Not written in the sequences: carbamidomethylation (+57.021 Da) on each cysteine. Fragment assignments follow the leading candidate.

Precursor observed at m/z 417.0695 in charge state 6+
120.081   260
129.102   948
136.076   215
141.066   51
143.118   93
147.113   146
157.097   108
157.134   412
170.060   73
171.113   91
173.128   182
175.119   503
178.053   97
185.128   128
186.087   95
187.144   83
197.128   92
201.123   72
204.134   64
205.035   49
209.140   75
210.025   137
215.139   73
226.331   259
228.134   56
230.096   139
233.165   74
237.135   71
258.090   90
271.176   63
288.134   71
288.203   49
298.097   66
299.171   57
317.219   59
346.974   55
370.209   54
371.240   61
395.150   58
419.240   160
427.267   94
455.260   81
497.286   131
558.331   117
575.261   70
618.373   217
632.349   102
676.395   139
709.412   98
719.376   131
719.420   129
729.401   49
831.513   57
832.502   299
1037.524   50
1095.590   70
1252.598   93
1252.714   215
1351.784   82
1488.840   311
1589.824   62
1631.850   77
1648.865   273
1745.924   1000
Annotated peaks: 129.102 is a2 | 143.118 is int(LG-CO) | 157.097 is b2 | 157.134 is int(AL-CO) | 171.113 is int(LG) | 175.119 is y1 | 185.128 is int(AL) | 186.087 is int(GGA) | 209.140 is int(HV-CO) | 228.134 is int(LGG) | 230.096 is int(PC-CO) | 237.135 is int(HV) | 258.090 is int(PC) | 298.097 is int(CH) | 299.171 is int(LGGA) | 395.150 is int(PCH) | 427.267 is a6 | 455.260 is b6 | 558.331 is y9++ | 676.395 is y11++ | 709.412 is y6 | 831.513 is b10-H2O | 1252.714 is y10 | 1351.784 is y11 | 1488.840 is y12 | 1631.850 is y13-NH3 | 1648.865 is y13 | 1745.924 is y14
Peptide call: GVLGGALAIPCHVHHLRPPPSRR
Match confidence: 0.90
Elemental formula: C110H181N39O26S; Monoisotopic mass: 2496.3761 Da; Bonds covered: 10 of 22; Protein match: Brevican core protein (Bcan, P55068); Precursor neutral mass: 2496.373 Da

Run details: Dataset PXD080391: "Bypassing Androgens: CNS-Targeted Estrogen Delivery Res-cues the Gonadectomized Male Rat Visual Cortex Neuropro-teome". The analysed material came from Rattus norvegicus. Recorded for this sample: strain: Brown Norway; material: visual cortex; treatment: orchiectomy. Proteolysis: trypsin. The peptides were measured on Orbitrap Exploris 480.